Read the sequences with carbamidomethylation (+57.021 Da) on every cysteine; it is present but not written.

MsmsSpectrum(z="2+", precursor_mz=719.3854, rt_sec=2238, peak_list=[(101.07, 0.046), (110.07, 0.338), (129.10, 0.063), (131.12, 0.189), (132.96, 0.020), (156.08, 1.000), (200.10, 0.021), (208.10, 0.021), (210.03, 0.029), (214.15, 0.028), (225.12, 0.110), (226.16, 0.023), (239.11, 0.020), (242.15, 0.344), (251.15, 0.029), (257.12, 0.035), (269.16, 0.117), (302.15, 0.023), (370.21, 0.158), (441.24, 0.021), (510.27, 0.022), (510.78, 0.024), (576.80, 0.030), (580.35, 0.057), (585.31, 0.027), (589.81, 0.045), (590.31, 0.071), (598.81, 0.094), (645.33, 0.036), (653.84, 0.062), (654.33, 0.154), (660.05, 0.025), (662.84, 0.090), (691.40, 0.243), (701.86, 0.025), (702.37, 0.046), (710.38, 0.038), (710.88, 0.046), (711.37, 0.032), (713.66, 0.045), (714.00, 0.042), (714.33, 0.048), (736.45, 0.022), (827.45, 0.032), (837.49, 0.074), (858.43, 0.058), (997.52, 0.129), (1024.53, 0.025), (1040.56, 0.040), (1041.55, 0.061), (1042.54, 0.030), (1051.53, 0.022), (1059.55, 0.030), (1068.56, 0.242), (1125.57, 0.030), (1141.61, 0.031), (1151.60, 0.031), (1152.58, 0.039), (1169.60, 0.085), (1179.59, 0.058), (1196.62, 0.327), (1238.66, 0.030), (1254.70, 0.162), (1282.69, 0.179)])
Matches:
* IQQACTRPITLH, firm, 99%
Elemental formula: C61H104N20O18S; Theoretical neutral mass: 1436.7558 Da; Error: +0.3 ppm; Species: Homo sapiens; Neutral mass: 1436.756 Da
Annotated peaks:
156.08	y1
242.15	b2
110.07	Imm-H
1196.62	y10
1068.56	b9
1282.69	b11
1254.70	a11
370.21	b3
654.33	y11-NH3++
997.52	y8
269.16	y2
225.12	b2-NH3
598.81	y10++
662.84	y11++
1169.60	b10
837.49	y7
590.31	y10-NH3++
653.84	y11-H2O++
858.43	b7
1179.59	y10-NH3
580.35	y5
710.88	p-NH3++
101.07	Imm-Q
589.81	y10-H2O++
1040.56	a9
1152.58	b10-NH3
710.38	p-H2O++
257.12	internal QQ
1151.60	b10-H2O
1141.61	a10
251.15	y2-H2O
214.15	a2
585.31	b10++
1051.53	b9-NH3
736.45	y6
441.24	b4
200.10	internal QA

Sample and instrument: Taxon: Homo sapiens. Experimental condition: material: prefrontal cortex, sarkosyl-insoluble filament extract; clinical group: FTLD-TDP type C; extract: sarkosyl-insoluble, chymotrypsin digest; fraction: 4. Peptides were generated by digestion with chymotrypsin. Peptides were fragmented with HCD and the spectra were recorded on Q Exactive Plus.